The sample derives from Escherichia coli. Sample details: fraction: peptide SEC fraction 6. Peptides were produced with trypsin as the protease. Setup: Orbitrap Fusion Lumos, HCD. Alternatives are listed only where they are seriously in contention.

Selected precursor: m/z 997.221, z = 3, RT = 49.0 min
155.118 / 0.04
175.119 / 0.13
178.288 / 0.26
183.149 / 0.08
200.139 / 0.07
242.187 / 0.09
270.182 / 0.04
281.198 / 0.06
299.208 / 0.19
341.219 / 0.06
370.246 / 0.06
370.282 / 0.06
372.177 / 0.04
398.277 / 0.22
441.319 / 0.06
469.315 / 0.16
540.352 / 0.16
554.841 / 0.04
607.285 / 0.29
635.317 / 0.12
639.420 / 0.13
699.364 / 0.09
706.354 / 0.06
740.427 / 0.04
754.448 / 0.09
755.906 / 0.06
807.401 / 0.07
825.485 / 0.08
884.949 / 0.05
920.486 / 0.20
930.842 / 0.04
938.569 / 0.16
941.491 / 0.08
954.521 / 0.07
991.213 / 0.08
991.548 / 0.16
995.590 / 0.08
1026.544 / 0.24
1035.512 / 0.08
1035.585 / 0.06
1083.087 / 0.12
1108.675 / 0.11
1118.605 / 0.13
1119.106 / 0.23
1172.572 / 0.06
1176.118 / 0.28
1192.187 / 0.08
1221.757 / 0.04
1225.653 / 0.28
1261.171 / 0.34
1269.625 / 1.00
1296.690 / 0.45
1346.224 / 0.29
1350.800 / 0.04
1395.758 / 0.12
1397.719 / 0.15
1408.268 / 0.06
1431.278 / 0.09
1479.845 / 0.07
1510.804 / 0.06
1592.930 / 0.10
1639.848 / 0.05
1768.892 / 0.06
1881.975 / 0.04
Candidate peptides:
1. KAVVAAVDALGLLEEIKPHDLTVPYGDR - 0.99
Modifications: none
Theoretical neutral mass: 2988.6284 Da
Bond coverage: 24 of 27
Protein: Valine--tRNA ligase (valS, Q8XCB3)
Position in protein: 342-369
Order not fixed by the main ion series: P24-D27
What each peak is: 175.119 -> y1; 607.285 -> y5; 706.354 -> y6; 807.401 -> y7; 920.486 -> y8; 1035.512 -> y9; 1172.572 -> y10; 1269.625 -> y11; 635.317 -> y11²⁺; 1397.719 -> y12; 699.364 -> y12²⁺; 1510.804 -> y13; 755.906 -> y13²⁺; 1639.848 -> y14; 1768.892 -> y15; 884.949 -> y15²⁺; 1881.975 -> y16; 941.491 -> y16²⁺; 1026.544 -> y18²⁺; 1083.087 -> y19²⁺; 1118.605 -> y20²⁺; 1176.118 -> y21²⁺; 1225.653 -> y22²⁺; 1261.171 -> y23²⁺; 1296.690 -> y24²⁺; 1346.224 -> y25²⁺; 1395.758 -> y26²⁺; 930.842 -> y26³⁺; 1431.278 -> y27²⁺; 954.521 -> y27³⁺; 200.139 -> b2; 299.208 -> b3; 398.277 -> b4; 469.315 -> b5; 540.352 -> b6; 639.420 -> b7; 754.448 -> b8; 825.485 -> b9; 938.569 -> b10; 995.590 -> b11; 1108.675 -> b12; 554.841 -> b12²⁺; 1221.757 -> b13; 1350.800 -> b14; 1479.845 -> b15; 740.427 -> b15²⁺; 1592.930 -> b16; 1035.585 -> b20²⁺; 1192.187 -> b23²⁺; 1408.268 -> b27²⁺; 281.198 -> b3-H2O; 370.282 -> a4; 441.319 -> a5; 991.213 -> precursor-H2O³⁺; 991.548 -> precursor-NH3³⁺; 242.187 -> internal-IK; 270.182 -> internal-AVV; 341.219 -> internal-AVVA; 372.177 -> internal-LEE; 1119.106 -> y20²⁺+i